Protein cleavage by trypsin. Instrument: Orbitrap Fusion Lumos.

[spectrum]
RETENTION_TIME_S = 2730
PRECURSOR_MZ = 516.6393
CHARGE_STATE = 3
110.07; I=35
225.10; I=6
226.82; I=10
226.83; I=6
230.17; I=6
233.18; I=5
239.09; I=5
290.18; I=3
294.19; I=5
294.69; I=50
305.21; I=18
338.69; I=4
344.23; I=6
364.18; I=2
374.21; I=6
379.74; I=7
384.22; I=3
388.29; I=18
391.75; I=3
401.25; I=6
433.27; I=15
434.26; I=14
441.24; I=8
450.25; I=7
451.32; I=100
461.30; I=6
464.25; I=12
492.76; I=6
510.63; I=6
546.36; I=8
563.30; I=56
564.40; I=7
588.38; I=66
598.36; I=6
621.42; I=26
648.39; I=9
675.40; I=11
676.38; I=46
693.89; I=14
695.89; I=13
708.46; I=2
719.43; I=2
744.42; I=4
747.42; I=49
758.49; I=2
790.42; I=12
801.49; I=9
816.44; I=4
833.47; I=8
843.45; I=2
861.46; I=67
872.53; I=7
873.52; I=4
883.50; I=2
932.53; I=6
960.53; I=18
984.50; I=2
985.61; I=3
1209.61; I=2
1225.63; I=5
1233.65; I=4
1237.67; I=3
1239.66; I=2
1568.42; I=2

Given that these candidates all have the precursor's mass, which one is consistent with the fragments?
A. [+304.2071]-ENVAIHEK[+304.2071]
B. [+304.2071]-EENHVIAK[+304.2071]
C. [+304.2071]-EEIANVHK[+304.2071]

Best fit: C

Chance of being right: 99%
Annotation: 110.07 imm H | 294.69 y2 2+ | 305.21 cleaved tag | 344.23 y3 2+ | 401.25 y4 2+ | 434.26 b1 | 451.32 y1 | 510.63 precursor-H2O 3+ | 563.30 b2 | 588.38 y2 | 648.39 a3 | 676.38 b3 | 719.43 a4 | 747.42 b4 | 801.49 y4 | 833.47 a5 | 843.45 b5-H2O | 861.46 b5 | 872.53 y5 | 932.53 a6 | 960.53 b6 | 985.61 y6